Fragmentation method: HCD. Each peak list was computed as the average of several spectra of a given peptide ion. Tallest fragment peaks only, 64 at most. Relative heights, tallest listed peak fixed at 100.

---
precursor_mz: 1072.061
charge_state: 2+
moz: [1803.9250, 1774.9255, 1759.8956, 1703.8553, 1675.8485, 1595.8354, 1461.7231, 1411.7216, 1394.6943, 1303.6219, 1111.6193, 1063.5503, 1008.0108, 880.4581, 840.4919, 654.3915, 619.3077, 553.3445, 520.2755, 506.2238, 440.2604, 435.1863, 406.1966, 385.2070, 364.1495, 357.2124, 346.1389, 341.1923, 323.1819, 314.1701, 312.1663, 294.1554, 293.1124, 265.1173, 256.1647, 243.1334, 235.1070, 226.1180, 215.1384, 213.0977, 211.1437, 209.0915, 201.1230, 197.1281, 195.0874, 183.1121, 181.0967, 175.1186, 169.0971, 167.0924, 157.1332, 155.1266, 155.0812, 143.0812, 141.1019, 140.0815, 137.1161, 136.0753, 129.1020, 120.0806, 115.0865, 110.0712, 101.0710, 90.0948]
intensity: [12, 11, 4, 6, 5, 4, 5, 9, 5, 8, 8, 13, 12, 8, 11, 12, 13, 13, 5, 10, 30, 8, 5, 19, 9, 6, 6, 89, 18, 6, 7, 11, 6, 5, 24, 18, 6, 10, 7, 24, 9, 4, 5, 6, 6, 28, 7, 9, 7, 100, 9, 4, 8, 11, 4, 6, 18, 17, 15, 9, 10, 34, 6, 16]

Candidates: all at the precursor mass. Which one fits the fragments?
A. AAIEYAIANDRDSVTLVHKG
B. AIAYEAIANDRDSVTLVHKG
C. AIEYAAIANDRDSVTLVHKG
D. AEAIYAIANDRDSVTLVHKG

A

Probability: 98%
Fragment assignments:
- 110.0712: Imm-H
- 115.0865: a2
- 136.0753: Imm-Y
- 143.0812: b2
- 183.1121: internal VT-18
- 197.1281: internal TL-18
- 201.1230: internal VT
- 215.1384: internal TL
- 235.1070: internal YA
- 243.1334: internal IE
- 256.1647: b3
- 265.1173: internal EY-28
- 293.1124: internal EY
- 314.1701: internal AIE
- 323.1819: y3-18
- 341.1923: y3
- 346.1389: internal EYA-18
- 357.2124: a4
- 364.1495: internal EYA
- 385.2070: b4
- 406.1966: internal IEY
- 440.2604: y4
- 553.3445: y5
- 619.3077: b6
- 654.3915: y6
- 840.4919: y8
- 1063.5503: precursor-17^2+
- 1111.6193: y10
- 1303.6219: b12
- 1394.6943: y13-17
- 1411.7216: y13
- 1595.8354: y15
- 1675.8485: a16
- 1703.8553: b16